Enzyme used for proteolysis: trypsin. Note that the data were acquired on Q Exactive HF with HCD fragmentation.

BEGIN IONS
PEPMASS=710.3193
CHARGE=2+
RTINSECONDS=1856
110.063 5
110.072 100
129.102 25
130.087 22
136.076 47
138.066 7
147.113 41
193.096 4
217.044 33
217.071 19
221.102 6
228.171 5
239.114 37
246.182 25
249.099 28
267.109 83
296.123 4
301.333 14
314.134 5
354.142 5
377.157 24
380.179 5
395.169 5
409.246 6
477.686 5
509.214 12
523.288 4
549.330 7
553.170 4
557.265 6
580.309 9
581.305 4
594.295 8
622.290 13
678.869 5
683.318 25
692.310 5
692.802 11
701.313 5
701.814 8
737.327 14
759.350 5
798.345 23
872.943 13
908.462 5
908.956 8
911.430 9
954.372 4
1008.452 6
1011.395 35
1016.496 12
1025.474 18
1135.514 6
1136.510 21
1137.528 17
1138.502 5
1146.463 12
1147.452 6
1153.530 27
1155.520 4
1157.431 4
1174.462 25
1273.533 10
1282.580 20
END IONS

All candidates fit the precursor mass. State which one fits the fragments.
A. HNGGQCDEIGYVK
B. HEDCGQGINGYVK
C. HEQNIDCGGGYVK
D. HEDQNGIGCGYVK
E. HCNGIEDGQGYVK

C (HEQNIDCGGGYVK). b and y ion matches: 9 for A, 12 for B, 21 for C, 11 for D and 9 for E.

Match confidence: near certain
What each peak is: 110.072 = imm. H; 129.102 = y1-H2O; 130.087 = y1-NH3; 136.076 = imm. Y; 147.113 = y1; 228.171 = y2-H2O; 239.114 = a2; 246.182 = y2; 249.099 = b2-H2O; 267.109 = b2; 377.157 = b3-H2O; 395.169 = b3; 409.246 = y3; 477.686 = b9++; 509.214 = b4; 523.288 = y5; 580.309 = y6; 622.290 = b5; 683.318 = y7; 701.313 = prec-H2O++; 701.814 = prec-NH3++; 737.327 = b6; 798.345 = y8; 911.430 = y9; 954.372 = b9; 1008.452 = y10-NH3; 1011.395 = b10; 1025.474 = y10; 1135.514 = y11-H2O; 1136.510 = y11-NH3; 1146.463 = a11; 1153.530 = y11; 1157.431 = b11-NH3; 1174.462 = b11; 1273.533 = b12; 1282.580 = y12